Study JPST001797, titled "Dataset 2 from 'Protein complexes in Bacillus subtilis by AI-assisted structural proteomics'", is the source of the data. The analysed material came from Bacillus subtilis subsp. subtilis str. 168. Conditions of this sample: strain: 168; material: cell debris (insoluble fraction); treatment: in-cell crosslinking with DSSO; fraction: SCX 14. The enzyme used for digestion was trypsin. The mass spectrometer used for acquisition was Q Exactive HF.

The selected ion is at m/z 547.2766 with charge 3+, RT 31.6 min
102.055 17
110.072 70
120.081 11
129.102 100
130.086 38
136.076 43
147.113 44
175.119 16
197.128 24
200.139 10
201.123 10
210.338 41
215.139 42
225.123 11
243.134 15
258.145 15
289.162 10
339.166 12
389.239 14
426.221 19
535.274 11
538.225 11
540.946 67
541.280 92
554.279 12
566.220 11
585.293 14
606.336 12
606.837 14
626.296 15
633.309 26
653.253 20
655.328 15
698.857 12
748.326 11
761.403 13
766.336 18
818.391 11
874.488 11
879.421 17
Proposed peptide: [-17.0265]-QSTEHSILKEDIEK
Match confidence: firm, 99%
Competing matches: none in contention
Intensity explained: 57%; Bond coverage: 8 of 13; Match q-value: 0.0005; Source protein: UPF0421 protein YgaE (ygaE, P71083); Measured neutral mass: 1638.808 Da; Stretches of unproven order: Q1-E4, E10-D11, I12-E13
Explained peaks: y1 at 147.113 | y3 at 389.239 | y5 at 633.309 | y6 at 761.403 | y7 at 874.488 | y10²⁺ at 606.336 | b5 at 566.220 | b6 at 653.253 | b7 at 766.336 | b8 at 879.421 | b11²⁺ at 626.296 | y1-H2O at 129.102 | y1-NH3 at 130.086 | y2-H2O at 258.145 | b7-H2O at 748.326 | a5 at 538.225 | int SI at 201.123 | int IE-CO at 215.139 | int IE-H2O at 225.123 | int IE at 243.134 | imm E at 102.055 | imm H at 110.072 | y10²⁺ M+1 at 606.837